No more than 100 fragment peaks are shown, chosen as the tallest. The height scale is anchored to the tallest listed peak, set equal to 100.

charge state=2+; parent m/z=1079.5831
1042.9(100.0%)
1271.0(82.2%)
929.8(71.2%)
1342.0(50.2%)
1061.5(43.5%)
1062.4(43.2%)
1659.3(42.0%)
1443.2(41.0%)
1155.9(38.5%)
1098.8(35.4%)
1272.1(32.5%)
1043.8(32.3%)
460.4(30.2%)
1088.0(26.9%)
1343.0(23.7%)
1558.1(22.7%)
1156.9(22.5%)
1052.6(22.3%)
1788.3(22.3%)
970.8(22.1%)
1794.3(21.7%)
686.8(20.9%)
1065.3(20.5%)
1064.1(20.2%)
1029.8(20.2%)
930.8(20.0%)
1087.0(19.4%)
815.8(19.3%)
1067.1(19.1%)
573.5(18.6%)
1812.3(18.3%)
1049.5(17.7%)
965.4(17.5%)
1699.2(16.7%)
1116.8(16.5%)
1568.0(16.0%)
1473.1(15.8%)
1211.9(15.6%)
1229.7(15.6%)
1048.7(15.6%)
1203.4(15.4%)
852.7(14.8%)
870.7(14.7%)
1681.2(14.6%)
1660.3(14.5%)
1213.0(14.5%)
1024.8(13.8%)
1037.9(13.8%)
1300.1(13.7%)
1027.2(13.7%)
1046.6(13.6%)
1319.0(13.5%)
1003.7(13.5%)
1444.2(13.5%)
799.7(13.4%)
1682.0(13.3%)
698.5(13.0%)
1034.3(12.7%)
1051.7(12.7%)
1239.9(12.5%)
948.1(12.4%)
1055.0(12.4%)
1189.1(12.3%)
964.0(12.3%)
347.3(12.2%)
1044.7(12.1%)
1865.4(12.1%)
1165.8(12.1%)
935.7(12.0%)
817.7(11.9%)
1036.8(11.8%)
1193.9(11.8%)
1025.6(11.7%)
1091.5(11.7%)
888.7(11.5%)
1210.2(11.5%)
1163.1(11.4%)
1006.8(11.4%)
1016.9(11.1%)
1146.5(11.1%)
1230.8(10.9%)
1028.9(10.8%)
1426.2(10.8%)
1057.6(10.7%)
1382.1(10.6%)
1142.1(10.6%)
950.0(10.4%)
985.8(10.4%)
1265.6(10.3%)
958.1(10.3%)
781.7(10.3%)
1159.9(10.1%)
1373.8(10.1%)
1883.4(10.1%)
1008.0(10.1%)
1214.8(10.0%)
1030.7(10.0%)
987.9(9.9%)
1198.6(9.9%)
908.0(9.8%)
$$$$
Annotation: y3 347.3; y4 460.4; y6 686.8; y7 815.8; y8 929.8; y9 1042.9; y10 1155.9; y11 1271.0; y12 1342.0; y13 1443.2; y14 1558.1; y15 1659.3; b8 817.7; b9 888.7; b10 1003.7; b11 1116.8; b16 1699.2; b17 1812.3; y9-H2O 1024.8; b7-H2O 698.5; b8-H2O 799.7; b9-H2O 870.7; b10-H2O 985.8; b11-H2O 1098.8; b12-H2O 1211.9; b15-H2O 1568.0; b16-H2O 1681.2; y5 or a6 573.5; y8 isotope 930.8; y9 isotope 1043.8; y10 isotope 1156.9; b12-H2O isotope 1213.0; y11 isotope 1272.1; y12 isotope 1343.0; y13 isotope 1444.2; y15 isotope 1660.3; b16-H2O isotope 1682.0
Putative peptide: TVGLETDTADILNELLLATR, probability 0.99
Modified residues: none; Formula: C93H160N24O34; Precursor mass error: -0.6 ppm; Matched intensity: 51%

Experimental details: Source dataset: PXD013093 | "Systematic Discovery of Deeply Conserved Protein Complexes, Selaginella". This sample is of Selaginella moellendorffii origin. The sample: run type: fraction series; material: green tissue; extract: native protein extract, size exclusion chromatography; fraction: SEC fraction 23. The protease here was trypsin. The mass spectrometer used for acquisition was Orbitrap Fusion Lumos. Fragments were measured at unit resolution, so match them within 0.5 m/z.